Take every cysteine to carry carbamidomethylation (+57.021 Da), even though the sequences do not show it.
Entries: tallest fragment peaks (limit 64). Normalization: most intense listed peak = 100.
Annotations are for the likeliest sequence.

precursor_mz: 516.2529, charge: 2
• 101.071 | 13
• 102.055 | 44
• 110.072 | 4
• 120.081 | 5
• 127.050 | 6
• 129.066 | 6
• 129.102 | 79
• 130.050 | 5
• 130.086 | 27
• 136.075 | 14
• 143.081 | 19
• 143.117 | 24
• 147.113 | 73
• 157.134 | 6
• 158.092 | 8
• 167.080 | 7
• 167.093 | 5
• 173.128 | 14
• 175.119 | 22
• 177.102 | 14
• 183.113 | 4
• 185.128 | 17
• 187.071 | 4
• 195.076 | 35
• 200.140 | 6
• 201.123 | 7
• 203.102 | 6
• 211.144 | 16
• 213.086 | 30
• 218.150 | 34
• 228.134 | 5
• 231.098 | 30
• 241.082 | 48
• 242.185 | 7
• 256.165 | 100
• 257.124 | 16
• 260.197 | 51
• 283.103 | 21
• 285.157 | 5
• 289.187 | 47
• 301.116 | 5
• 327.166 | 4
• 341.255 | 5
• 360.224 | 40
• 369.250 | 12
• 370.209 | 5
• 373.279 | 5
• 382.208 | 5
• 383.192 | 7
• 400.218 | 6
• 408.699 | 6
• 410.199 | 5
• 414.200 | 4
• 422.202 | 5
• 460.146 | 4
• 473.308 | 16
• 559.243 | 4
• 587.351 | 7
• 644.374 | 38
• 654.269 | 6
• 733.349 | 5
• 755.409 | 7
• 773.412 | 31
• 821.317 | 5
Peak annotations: 147.113 = y1 +K, 218.150 = y2 +A, 289.187 = y3 +A, 360.224 = y4 +A, 473.308 = y5 +L, 587.351 = y6 +N, 644.374 = y7 +G, 773.412 = y8 +E, 129.102 = y1-H2O, 130.086 = y1-NH3, 200.140 = y2-H2O, 201.123 = y2-NH3, 755.409 = y8-H2O, 241.082 = b2-H2O, 654.269 = b6-H2O, 102.055 = a1, 231.098 = a2, 143.081 = internal-AA, 157.134 = internal-LA-CO, 185.128 = internal-LA, 187.071 = internal-EG, 228.134 = internal-NL, 256.165 = internal-LAA, 283.103 = internal-EGN-H2O, 285.157 = internal-GNL, 301.116 = internal-EGN, 370.209 = internal-NLAA, 414.200 = internal-EGNL
Potential peptides:
- EEEGNLAAAK: 0.99
Mods: none | Chemical formula: C42H70N12O18 | Monoisotopic mass: 1030.4931 Da | Intensity explained: 65% | Bonds covered: 8 of 9 | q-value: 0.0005 | Source protein: Cingulin (Cgn, P59242) | Protein positions: 774-783 | Precursor neutral mass: 1030.491 Da

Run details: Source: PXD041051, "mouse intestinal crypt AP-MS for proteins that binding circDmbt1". In terms of species, the sample is from Mus musculus. Experimental condition: material: intestinal crypt protein extract; treatment: control RNA probe pull-down; extract: biotin RNA probe pull-down eluate. Digestion protease: trypsin. Fragment spectra were generated by HCD and measured on Q Exactive.